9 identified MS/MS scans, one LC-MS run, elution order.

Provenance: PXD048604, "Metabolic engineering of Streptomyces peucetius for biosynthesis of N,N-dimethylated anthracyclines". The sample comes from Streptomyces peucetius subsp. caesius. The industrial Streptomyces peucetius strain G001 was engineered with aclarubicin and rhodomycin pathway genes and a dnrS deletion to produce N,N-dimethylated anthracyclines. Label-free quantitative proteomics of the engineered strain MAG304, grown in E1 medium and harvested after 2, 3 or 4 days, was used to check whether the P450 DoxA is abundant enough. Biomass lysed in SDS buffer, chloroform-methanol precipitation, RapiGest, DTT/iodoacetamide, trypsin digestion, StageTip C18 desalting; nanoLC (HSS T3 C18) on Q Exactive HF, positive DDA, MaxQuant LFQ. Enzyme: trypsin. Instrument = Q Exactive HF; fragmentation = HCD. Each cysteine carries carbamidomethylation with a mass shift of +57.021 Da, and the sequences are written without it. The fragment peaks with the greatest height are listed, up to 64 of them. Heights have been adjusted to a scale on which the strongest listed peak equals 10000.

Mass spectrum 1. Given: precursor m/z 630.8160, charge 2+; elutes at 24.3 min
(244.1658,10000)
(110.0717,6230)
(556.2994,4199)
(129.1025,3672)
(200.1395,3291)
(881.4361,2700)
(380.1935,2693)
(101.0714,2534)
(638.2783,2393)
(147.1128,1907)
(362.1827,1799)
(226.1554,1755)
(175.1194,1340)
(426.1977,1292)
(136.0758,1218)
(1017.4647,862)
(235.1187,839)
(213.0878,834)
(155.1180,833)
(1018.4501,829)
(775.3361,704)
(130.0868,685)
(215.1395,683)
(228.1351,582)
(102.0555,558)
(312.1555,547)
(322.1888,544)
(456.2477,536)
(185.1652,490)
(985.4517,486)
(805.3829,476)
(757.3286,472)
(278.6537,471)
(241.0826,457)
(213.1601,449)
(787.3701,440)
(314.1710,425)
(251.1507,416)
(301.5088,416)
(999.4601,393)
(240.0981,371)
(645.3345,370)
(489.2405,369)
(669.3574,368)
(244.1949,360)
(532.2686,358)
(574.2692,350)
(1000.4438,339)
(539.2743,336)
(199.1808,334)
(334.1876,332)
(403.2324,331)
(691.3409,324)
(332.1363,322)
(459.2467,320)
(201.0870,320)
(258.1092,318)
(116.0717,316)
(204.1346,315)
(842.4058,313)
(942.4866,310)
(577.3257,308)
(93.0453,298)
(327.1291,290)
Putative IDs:
  ELHPDVNPDPK (secure)
Backbone bonds with an ion: 6 of 10
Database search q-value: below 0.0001
Fragment assignments: a1 (102.0555); H immonium (110.0717); y1-H2O (129.1025); y1-NH3 (130.0868); y1 (147.1128); PD internal (213.0878); a2 (215.1395); y2-H2O (226.1554); HP internal (235.1187); y2 (244.1658); LH internal (251.1507); PDV internal (312.1555); NPD internal (327.1291); b3-H2O (362.1827); b3 (380.1935); PDVN internal (426.1977); y4 (456.2477); PDVNPD internal (638.2783); y6 (669.3574); b6 (691.3409); b7-H2O (787.3701); b7 (805.3829); y8 (881.4361); b9-H2O (999.4601); b9-NH3 (1000.4438); b9 (1017.4647)

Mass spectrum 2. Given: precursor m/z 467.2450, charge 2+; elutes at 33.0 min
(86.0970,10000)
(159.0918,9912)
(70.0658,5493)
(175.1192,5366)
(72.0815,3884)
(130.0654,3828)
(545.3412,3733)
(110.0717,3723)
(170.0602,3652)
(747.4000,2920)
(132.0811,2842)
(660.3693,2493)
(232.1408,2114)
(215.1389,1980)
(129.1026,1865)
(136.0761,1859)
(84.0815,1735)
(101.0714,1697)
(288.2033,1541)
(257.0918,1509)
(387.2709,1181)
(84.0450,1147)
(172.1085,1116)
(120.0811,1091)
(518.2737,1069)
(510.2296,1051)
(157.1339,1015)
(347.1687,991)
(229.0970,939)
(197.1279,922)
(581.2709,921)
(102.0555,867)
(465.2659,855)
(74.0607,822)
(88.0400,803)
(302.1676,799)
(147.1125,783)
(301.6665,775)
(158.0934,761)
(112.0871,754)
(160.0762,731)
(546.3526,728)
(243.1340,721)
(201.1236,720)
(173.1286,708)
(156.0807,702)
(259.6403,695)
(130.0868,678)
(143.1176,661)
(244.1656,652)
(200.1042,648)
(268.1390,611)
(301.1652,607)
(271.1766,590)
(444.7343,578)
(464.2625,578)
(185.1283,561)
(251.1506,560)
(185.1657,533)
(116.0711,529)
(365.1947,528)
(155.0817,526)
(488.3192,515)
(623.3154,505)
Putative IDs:
  WSDGTVLR (secure)
Backbone bonds with an ion: 7 of 7
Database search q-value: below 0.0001
Fragment assignments: V immonium (72.0815); T immonium (74.0607); L/I immonium (86.0970); D immonium (88.0400); R-NH3 immonium (112.0871); y1-NH3 (158.0934); W immonium (159.0918); TV-CO internal (173.1286); y1 (175.1192); TV internal (201.1236); y2-NH3 (271.1766); y2 (288.2033); y7-H2O++ (365.1947); y3 (387.2709); y4 (488.3192); y5 (545.3412); y6 (660.3693); y7 (747.4000)

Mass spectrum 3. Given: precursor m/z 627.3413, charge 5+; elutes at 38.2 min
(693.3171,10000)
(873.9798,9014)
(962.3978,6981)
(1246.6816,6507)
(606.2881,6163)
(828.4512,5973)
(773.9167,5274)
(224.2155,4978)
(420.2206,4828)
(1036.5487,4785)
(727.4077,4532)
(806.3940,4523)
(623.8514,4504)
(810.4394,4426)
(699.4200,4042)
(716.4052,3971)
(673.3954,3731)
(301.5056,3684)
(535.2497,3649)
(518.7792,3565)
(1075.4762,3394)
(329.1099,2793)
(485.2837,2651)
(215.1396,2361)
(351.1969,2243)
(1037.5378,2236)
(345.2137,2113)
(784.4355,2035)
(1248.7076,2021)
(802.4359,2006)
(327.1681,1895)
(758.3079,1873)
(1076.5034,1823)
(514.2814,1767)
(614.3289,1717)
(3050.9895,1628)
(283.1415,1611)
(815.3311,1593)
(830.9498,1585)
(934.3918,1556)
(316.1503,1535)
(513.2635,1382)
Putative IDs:
  TINRLETVDSGSISIDGKPLPHEGKELAR (probable)
Backbone bonds with an ion: 11 of 28
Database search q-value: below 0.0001
Fragment assignments: b2 (215.1396); TVD internal (316.1503); b4 (485.2837); b9-NH3++ (513.2635); y9++ (518.7792); y11++ (623.8514); y6 (673.3954); y13++ (716.4052); b6 (727.4077); y14++ (773.9167); y7-H2O (784.4355); y7 (802.4359); b7-H2O (810.4394); b7 (828.4512); y16++ (873.9798); y9 (1036.5487); y20-NH3++ (1037.5378); y11 (1246.6816)

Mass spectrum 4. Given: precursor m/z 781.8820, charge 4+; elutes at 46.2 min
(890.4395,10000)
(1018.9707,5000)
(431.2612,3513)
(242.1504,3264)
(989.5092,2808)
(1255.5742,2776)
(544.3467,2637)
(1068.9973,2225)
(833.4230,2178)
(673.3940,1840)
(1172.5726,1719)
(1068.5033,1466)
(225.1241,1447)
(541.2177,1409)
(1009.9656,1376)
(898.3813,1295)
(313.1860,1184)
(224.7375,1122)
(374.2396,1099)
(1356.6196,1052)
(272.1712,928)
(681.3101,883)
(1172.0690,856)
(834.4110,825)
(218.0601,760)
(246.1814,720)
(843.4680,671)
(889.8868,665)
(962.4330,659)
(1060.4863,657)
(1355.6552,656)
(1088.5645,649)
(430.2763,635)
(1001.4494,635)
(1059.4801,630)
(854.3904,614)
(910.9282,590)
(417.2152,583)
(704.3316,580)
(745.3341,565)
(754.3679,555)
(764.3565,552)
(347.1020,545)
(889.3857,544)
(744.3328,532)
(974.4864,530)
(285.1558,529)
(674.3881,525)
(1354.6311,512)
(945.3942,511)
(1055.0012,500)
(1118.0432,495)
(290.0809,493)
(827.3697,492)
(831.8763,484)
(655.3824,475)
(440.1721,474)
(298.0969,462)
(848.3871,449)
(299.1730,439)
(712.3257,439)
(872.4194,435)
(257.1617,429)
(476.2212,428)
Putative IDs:
  LQAACHTPYFRPYTNTDVVGCELGGAVK (secure)
Backbone bonds with an ion: 14 of 27
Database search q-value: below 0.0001
Fragment assignments: GC internal (218.0601); b2-NH3 (225.1241); b2 (242.1504); y2 (246.1814); GGAV internal (285.1558); CE internal (290.0809); CH internal (298.0969); LGGA internal (299.1730); b3 (313.1860); GCE internal (347.1020); y4 (374.2396); y8++ (417.2152); y5 (431.2612); AACH internal (440.1721); y6 (544.3467); y7-H2O (655.3824); y7 (673.3940); b6 (681.3101); b7-H2O (764.3565); y8 (833.4230); y9-H2O (872.4194); y9 (890.4395); b15++ (910.9282); y10 (989.5092); b17-H2O++ (1009.9656); b17++ (1018.9707); b18-H2O++ (1059.4801); b18++ (1068.5033); b18++ isotope (1068.9973); y11 (1088.5645); b19++ (1118.0432); y21++ (1172.0690); y21++ isotope (1172.5726)

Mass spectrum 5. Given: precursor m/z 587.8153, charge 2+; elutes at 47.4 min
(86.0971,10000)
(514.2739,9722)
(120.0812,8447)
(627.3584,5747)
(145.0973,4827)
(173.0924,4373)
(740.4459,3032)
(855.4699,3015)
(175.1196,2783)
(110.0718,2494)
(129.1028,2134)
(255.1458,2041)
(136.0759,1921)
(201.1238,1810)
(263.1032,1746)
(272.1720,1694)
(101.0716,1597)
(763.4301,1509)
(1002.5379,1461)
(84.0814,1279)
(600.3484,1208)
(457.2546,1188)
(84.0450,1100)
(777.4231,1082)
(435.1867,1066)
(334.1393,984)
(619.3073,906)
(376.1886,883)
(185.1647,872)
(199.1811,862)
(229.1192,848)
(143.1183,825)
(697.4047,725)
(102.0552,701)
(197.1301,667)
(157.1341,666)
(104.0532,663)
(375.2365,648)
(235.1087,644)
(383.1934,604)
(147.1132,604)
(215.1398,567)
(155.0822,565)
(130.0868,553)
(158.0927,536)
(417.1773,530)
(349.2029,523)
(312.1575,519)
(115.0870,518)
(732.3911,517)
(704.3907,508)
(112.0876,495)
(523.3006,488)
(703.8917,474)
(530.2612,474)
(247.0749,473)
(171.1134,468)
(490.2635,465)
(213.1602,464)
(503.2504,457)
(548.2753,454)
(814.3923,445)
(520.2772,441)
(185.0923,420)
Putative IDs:
  TAFDLLGGQPR (secure)
Backbone bonds with an ion: 8 of 10
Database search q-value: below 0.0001
Fragment assignments: Q-NH3 immonium (84.0450); L/I immonium (86.0971); Q immonium (101.0716); R-NH3 immonium (112.0876); F immonium (120.0812); LG-CO internal (143.1183); a2 (145.0973); b2-H2O (155.0822); y1-NH3 (158.0927); LG internal (171.1134); b2 (173.0924); y1 (175.1196); DL-CO internal (201.1238); DL internal (229.1192); FD-CO internal (235.1087); y2-NH3 (255.1458); FD internal (263.1032); y2 (272.1720); AFD internal (334.1393); FDL internal (376.1886); b4-H2O (417.1773); b4 (435.1867); y4 (457.2546); y5 (514.2739); a5 (520.2772); b5-H2O (530.2612); b5 (548.2753); y6 (627.3584); y7 (740.4459); y8 (855.4699); y9 (1002.5379)

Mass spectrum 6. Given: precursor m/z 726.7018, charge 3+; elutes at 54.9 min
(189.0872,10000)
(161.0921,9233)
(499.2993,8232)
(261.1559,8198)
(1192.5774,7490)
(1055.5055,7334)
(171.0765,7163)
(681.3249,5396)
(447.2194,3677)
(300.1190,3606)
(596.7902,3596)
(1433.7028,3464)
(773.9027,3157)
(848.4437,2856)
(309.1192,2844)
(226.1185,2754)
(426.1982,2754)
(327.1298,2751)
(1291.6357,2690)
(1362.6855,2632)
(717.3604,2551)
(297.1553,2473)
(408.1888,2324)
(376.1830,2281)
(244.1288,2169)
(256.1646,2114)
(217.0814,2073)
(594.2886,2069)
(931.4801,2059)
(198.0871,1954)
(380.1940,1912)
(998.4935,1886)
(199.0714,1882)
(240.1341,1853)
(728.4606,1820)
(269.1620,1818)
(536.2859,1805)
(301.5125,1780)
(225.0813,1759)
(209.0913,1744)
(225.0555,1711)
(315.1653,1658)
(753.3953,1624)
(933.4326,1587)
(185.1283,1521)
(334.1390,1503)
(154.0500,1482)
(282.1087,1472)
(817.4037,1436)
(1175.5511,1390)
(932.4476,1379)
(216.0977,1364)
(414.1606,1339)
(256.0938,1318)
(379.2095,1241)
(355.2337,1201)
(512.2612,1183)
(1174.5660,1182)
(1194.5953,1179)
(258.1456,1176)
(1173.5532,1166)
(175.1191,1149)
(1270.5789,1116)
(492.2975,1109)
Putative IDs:
  TSEGGTVIAAVHGGFISFADNK (secure)
Backbone bonds with an ion: 13 of 21
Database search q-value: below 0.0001
Fragment assignments: a2 (161.0921); b2-H2O (171.0765); IA internal (185.1283); b2 (189.0872); GGT-H2O internal (198.0871); SE-H2O internal (199.0714); GGT internal (216.0977); SE internal (217.0814); GTV-H2O internal (240.1341); y2-NH3 (244.1288); IAA internal (256.1646); GTV internal (258.1456); y2 (261.1559); b3-H2O (300.1190); GGTV internal (315.1653); FAD internal (334.1390); VIAA internal (355.2337); y3 (376.1830); AAVH internal (379.2095); b5-H2O (414.1606); y4 (447.2194); y5 (594.2886); y11++ (596.7902); y6 (681.3249); y14++ (717.3604); y15++ (773.9027); y9 (998.4935); y10 (1055.5055); y11-H2O (1174.5660); y11-NH3 (1175.5511); y11 (1192.5774); y12 (1291.6357); y13 (1362.6855); y14 (1433.7028)

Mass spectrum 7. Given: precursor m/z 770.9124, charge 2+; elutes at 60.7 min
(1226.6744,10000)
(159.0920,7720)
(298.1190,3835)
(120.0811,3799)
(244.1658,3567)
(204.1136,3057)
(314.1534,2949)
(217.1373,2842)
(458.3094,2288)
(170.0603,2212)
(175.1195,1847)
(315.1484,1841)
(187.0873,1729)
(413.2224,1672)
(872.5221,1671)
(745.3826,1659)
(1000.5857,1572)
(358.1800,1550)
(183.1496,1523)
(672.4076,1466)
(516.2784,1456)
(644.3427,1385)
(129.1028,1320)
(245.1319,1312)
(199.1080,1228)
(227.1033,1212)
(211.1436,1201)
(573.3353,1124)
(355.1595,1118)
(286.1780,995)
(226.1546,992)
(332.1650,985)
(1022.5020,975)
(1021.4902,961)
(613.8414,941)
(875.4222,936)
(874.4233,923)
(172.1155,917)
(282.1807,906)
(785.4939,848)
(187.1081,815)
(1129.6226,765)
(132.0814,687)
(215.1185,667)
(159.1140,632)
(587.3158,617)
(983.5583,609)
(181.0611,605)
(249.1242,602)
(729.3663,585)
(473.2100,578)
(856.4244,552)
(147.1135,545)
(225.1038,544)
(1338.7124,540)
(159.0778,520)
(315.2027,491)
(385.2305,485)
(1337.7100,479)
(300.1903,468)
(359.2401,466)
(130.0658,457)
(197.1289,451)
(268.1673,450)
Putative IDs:
  WQPEQSLVDVLAR (secure)
Backbone bonds with an ion: 10 of 12
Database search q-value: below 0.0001
Fragment assignments: W immonium (159.0920); y1 (175.1195); SLV-H2O internal (282.1807); b2-NH3 (298.1190); SLV internal (300.1903); b2 (315.1484); QPE internal (355.1595); y3 (359.2401); y4 (458.3094); y5 (573.3353); y11++ (613.8414); y6 (672.4076); y7 (785.4939); y8 (872.5221); y9-NH3 (983.5583); y9 (1000.5857); y10 (1129.6226); y11 (1226.6744); y12-NH3 (1337.7100); y12-NH3 isotope (1338.7124)

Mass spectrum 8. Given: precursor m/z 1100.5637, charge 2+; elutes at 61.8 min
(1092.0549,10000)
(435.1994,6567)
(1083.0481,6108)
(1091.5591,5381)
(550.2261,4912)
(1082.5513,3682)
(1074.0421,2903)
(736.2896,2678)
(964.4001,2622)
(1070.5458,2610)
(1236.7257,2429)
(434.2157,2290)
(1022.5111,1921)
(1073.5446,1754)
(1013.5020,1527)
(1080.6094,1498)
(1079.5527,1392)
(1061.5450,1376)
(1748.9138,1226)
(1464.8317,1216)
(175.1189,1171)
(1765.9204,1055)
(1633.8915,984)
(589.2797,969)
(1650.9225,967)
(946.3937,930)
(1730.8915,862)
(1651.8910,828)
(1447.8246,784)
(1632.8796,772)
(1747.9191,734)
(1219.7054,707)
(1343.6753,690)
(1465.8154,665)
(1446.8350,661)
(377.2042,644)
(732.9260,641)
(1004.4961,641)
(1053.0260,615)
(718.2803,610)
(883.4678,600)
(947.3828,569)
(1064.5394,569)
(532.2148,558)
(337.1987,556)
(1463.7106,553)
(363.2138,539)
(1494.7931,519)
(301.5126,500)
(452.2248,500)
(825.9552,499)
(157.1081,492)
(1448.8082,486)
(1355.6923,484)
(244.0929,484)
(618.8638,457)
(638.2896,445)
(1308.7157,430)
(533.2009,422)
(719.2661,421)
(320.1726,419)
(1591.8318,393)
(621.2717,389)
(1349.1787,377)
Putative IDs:
  RYDDADLDRLQQILFYR (secure)
Backbone bonds with an ion: 9 of 16
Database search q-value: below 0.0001
Fragment assignments: y1-H2O (157.1081); y1 (175.1189); b2 (320.1726); b3 (435.1994); b4-H2O (532.2148); b4-NH3 (533.2009); b4 (550.2261); y9++ (618.8638); b5 (621.2717); b6-H2O (718.2803); b6-NH3 (719.2661); y11++ (732.9260); b6 (736.2896); y13++ (825.9552); y14++ (883.4678); b8-H2O (946.3937); b8-NH3 (947.3828); b8 (964.4001); b16-H2O++ (1004.4961); b16++ (1013.5020); y16++ (1022.5111); y8 (1080.6094); p-H2O++ (1091.5591); p-NH3++ (1092.0549); y9-NH3 (1219.7054); y9 (1236.7257); y11-H2O (1446.8350); y11-NH3 (1447.8246); y11 (1464.8317); y13-H2O (1632.8796); y13-NH3 (1633.8915); y14-H2O (1747.9191); y14-NH3 (1748.9138); y14 (1765.9204)

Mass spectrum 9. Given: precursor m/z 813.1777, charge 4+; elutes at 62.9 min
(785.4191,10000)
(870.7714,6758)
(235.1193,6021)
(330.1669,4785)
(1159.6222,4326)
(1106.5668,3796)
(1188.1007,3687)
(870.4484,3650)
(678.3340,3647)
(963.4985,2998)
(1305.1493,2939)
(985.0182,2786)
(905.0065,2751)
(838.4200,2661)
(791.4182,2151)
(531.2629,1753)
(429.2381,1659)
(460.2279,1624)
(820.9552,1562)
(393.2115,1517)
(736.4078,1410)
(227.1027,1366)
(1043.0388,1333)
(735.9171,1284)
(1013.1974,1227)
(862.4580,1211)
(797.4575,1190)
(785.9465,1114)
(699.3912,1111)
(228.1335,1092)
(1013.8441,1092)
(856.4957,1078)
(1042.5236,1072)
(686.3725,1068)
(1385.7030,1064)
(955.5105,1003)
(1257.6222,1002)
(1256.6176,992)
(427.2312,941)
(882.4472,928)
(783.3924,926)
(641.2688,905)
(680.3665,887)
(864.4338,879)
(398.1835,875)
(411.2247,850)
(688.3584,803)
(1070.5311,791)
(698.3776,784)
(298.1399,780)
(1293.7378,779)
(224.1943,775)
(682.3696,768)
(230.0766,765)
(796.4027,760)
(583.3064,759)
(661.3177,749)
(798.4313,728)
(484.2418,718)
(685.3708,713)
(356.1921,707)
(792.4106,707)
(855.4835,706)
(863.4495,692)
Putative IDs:
  IVSELVPHYGADCPAAVVAMASRPEELVLR (probable)
Backbone bonds with an ion: 14 of 29
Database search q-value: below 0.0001
Fragment assignments: SEL internal (330.1669); PHY internal (398.1835); b4-H2O (411.2247); b4 (429.2381); PHYGAD internal (641.2688); y12++ (686.3725); y13++ (735.9171); y22+++ (792.4106); y15++ (820.9552); y7 (855.4835); y16++ (856.4957); y24+++ (870.4484); y17++ (905.0065); y18++ (985.0182); y28+++ (1013.1974); y19++ (1042.5236); y21++ (1106.5668); y22++ (1188.1007); y23++ (1256.6176); y24++ (1305.1493)
Likely interfering peptide: AEPTGVEVVTADLSDGIPAEIAER (3+, m/z 813.75): b3 (298.1399); y6 (688.3584); b8 (783.3924); y7 (785.4191)